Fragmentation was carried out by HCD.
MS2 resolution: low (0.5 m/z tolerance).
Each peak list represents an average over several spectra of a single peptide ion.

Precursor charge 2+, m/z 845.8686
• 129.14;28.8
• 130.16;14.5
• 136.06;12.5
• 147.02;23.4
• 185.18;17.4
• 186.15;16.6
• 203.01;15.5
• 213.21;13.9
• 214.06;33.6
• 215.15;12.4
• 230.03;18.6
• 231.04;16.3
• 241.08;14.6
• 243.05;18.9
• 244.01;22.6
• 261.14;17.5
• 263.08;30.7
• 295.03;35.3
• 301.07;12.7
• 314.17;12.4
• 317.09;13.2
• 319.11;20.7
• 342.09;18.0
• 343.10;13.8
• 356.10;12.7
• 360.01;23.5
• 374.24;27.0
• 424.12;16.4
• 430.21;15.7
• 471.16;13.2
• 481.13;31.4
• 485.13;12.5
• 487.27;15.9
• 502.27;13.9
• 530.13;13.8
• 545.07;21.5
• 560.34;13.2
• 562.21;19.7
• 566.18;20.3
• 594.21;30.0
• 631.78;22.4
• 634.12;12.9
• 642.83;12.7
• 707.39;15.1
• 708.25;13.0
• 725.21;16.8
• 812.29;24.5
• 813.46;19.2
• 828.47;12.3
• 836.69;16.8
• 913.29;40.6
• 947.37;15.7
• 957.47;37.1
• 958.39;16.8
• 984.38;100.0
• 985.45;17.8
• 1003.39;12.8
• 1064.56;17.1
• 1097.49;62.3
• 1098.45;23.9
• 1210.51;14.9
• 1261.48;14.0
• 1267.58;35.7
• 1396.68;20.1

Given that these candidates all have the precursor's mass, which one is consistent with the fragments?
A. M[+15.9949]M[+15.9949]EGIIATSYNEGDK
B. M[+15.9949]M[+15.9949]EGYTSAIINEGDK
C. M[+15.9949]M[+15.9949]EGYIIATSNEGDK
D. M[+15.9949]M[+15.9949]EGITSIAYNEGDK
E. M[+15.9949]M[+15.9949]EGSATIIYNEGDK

M[+15.9949]M[+15.9949]EGIIATSYNEGDK, listed as A.

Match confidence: 99%
Fragment ions: 984.38 y9, 1097.49 y10, 913.29 y8, 1267.58 y12, 295.03 b2, 481.13 b4, 594.21 b5, 129.14 y1-H2O, 812.29 y7, 1098.45 y10 isotope, 147.02 y1, 319.11 y3, 566.18 a5, 1396.68 y13, 562.21 y5, 985.45 y9 isotope, 836.69 parent-H2O²⁺, 725.21 y6, 424.12 b3, 707.39 b6, 1210.51 y11, 301.07 y3-H2O, 136.06 imm Y